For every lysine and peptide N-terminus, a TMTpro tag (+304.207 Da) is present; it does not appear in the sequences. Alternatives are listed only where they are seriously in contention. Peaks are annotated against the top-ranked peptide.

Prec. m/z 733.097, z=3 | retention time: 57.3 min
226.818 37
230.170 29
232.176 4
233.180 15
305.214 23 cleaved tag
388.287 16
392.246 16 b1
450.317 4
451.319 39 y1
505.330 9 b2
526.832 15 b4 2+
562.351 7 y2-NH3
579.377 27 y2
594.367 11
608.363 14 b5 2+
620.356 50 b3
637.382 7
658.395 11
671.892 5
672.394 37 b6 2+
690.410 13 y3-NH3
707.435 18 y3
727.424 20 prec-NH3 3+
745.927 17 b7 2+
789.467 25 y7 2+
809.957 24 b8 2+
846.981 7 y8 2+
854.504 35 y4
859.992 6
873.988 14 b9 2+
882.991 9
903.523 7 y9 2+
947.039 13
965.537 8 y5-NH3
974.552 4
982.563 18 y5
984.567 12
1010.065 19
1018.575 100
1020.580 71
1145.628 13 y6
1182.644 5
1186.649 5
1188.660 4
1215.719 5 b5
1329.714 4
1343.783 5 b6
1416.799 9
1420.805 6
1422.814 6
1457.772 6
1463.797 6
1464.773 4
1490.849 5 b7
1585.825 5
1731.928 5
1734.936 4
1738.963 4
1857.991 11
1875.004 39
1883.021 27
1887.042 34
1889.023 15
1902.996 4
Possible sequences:
  SIDKYQFQQK: 99%
Elemental formula: C82[13C]21H164N18[15N]6O27
Theoretical neutral mass: 2196.2724 Da
Share of listed intensity explained: 45%
Backbone bonds with an ion: 9 of 9
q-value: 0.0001
Protein: enoyl-CoA hydratase (Bd1836, Q6MM12)
Residues: 373-382
Measured neutral mass: 2196.269 Da

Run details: The origin of the sample is Bdellovibrio bacteriovorus HD100. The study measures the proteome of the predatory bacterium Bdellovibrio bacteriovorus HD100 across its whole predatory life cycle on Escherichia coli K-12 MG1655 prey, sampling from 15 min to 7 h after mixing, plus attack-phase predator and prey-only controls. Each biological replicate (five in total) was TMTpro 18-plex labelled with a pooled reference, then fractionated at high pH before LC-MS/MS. Conditions of this sample: strain: HD100 and K-12 MG1655; material: cell pellet; genotype: wild type; medium: Ca/HEPES buffer. Peptides were generated by digestion with trypsin. Measurements were performed with Orbitrap Fusion Lumos as the instrument.